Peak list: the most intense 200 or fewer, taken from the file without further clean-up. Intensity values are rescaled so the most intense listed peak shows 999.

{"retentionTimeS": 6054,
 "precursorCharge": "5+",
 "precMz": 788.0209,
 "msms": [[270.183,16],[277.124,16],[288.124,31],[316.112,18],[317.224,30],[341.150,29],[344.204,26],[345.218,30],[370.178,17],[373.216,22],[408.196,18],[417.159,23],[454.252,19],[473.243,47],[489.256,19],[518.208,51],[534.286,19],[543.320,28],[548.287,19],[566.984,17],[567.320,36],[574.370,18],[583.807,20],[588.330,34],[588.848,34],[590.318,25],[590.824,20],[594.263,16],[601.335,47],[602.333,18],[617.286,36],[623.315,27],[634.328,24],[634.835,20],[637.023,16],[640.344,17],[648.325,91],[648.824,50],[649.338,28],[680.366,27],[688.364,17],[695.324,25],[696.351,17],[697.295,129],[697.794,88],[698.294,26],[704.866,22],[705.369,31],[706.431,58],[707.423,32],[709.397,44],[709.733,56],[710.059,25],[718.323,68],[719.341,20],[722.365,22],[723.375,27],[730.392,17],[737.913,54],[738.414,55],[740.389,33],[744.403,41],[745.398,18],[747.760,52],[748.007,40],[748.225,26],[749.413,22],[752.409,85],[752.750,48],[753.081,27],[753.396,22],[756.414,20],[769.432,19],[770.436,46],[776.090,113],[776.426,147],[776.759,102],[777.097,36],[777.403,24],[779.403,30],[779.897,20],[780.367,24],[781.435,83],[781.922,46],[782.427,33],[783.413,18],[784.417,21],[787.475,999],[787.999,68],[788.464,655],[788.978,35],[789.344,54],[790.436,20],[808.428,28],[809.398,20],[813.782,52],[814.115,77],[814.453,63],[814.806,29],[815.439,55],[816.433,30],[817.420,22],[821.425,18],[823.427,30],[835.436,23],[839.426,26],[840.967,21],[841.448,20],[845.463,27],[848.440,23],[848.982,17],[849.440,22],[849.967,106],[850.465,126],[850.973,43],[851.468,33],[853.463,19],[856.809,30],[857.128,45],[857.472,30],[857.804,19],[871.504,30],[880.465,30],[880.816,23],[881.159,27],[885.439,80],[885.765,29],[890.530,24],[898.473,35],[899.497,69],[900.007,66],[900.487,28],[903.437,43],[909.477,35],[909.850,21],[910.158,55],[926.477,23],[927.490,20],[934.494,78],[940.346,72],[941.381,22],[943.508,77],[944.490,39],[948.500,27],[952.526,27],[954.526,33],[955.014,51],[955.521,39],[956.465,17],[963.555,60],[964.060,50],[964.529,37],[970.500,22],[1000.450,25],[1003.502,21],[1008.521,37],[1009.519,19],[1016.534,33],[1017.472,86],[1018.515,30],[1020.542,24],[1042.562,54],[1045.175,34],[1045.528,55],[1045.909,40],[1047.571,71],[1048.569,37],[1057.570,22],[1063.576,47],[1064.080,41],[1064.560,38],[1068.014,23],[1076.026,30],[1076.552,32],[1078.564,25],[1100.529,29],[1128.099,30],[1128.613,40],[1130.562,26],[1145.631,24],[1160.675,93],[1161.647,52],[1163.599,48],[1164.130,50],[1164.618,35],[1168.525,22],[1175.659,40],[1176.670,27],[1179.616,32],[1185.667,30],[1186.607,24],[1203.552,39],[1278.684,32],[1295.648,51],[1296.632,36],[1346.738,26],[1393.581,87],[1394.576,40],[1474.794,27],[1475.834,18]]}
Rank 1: AMPVFEKPFYSAEIAESIQVHSPVVHVQANSPEGLK
Posterior probability: 0.90
Could also be: none
Mods: none
Elemental formula: C179H275N45O53S
Precursor mass error: +19.1 ppm
Intensity explained: 29%
Backbone bonds with an ion: 21 of 35
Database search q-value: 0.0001
From protein: Protocadherin Fat 1 (FAT1, Q14517)
Residues: 2178-2213
Taxon: Homo sapiens
Neutral mass: 3935.068 Da
Residues the ladder does not order: A1-P8, F9-Y10, I18-Q19, P23-V24, N30-S31, P32-E33, G34-K36
Peak identities:
int SAE 288.124
y3 317.224
int ANSP 370.178
int PFY 408.196
int PVFE 473.243
y5 543.320
y16^3 566.984
y11^2 590.318
y11^2+i 590.824
b11^2 649.338
y19^3 680.366
y20^3 709.397
y20^3+i 709.733
y14^2 737.913
y14^2+i 738.414
y7 744.403
y21^3 752.409
y21^3+i 752.750
y21^3+2i 753.081
y22^3 776.090
y22^3+i 776.426
y22^3+2i 776.759
y22^3+3i 777.097
y15^2 781.435
precursor-H2O^5 784.417
y23^3 813.782
y23^3+i 814.115
y23^3+2i 814.453
y8 815.439
b22^3 821.425
y16-H2O^2 840.967
y16-NH3^2 841.448
y16^2 849.967
y16^2+i 850.465
y16^2+2i 850.973
y16^2+3i 851.468
y24^3 856.809
y25^3 880.465
y17^2 899.497
y17^2+i 900.007
b8 900.487
y26^3 909.477
y9-NH3 926.477
y9 943.508
y18-H2O^2 954.526
y18-NH3^2 955.014
y18-NH3^2+i 955.521
y10 1042.562
y20^2 1063.576
y20^2+i 1064.080
y21^2 1128.099
y22^2 1163.599
y11 1179.616
y12 1278.684
y14 1474.794

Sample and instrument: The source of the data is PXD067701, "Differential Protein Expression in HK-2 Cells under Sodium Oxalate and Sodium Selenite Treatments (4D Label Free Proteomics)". The sample was sourced from Homo sapiens. Conditions of this sample: strain: HK-2; material: cells. The sample was digested using trypsin. The spectra come from Q Exactive, and fragmentation was by HCD.